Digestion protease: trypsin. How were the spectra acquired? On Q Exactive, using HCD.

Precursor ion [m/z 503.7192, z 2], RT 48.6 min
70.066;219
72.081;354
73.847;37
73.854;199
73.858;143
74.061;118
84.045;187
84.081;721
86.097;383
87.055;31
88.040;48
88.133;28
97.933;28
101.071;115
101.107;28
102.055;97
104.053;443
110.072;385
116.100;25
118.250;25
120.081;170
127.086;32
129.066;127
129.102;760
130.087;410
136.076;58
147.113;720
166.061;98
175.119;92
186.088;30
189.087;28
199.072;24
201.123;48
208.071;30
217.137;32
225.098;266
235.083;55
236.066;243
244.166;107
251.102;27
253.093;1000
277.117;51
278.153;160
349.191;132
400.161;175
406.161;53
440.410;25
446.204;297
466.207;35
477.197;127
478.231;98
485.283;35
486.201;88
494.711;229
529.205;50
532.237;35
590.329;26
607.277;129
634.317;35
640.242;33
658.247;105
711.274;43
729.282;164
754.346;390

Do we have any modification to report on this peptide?
No reportable modification.

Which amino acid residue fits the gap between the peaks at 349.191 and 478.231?
They sit 129.040 apart, and that matches glutamate (E) (residue mass 129.043).

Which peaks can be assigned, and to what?
147.113 is y1 +K; 278.153 is y2 +M; 349.191 is y3 +A; 478.231 is y4 +E; 607.277 is y5 +E; 754.346 is y6 +F; 446.204 is y7^2 +H; 253.093 is b2 +DH; 400.161 is b3 +F; 529.205 is b4 +E; 658.247 is b5 +E; 729.282 is b6 +A; 129.102 is y1-H2O; 130.087 is y1-NH3; 235.083 is b2-H2O; 640.242 is b5-H2O; 711.274 is b6-H2O; 88.040 is a1; 225.098 is a2; 494.711 is p-H2O^2; 277.117 is int FE; 406.161 is int FEE; 477.197 is int FEEA; 84.045 is E-H2O immonium; 84.081 is K-NH3 immonium; 101.107 is K immonium; 102.055 is E immonium; 104.053 is M immonium; 110.072 is H immonium; 120.081 is F immonium

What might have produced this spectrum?
DHFEEAMK - 0.99